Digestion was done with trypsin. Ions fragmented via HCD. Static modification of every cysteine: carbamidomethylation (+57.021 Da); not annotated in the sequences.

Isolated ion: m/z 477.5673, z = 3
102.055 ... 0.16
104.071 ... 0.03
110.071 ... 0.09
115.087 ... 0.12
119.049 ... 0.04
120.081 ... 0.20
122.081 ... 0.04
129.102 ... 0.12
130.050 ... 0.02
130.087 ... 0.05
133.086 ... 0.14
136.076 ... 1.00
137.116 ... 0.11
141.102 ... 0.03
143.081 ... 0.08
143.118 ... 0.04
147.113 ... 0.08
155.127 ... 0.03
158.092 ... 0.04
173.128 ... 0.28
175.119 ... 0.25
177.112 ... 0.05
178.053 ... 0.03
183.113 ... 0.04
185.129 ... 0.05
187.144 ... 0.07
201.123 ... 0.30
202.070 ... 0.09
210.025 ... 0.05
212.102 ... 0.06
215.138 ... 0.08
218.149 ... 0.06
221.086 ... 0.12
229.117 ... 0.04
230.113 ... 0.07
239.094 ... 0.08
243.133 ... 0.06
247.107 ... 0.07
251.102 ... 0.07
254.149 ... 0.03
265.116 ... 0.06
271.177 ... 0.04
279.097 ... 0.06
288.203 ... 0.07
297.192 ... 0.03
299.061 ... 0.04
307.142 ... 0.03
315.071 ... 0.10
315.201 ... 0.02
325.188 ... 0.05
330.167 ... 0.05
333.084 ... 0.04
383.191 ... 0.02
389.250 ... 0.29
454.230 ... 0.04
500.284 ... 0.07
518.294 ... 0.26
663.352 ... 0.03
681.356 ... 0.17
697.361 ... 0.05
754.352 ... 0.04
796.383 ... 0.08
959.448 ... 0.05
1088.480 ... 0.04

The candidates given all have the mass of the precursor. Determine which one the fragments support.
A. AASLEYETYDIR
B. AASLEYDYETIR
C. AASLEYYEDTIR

Option B.

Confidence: confident, 99%
Marked peaks:
175.119,y1+
288.203,y2+
389.250,y3+
518.294,y4+
681.356,y5+
796.383,y6+
959.448,y7+
1088.480,y8+
143.081,b2+
230.113,b3+
158.092,y1-NH3+
271.177,y2-NH3+
500.284,y4-H2O+
663.352,y5-H2O+
212.102,b3-H2O+
325.188,b4-H2O+
454.230,b5-H2O+
115.087,a2+
173.128,int SL-CO
183.113,int SL-H2O
187.144,int TI-CO
201.123,int SL
215.138,int TI
243.133,int LE
251.102,int YD-CO
279.097,int YD
330.167,int SLE
102.055,imm(E)
136.076,imm(Y)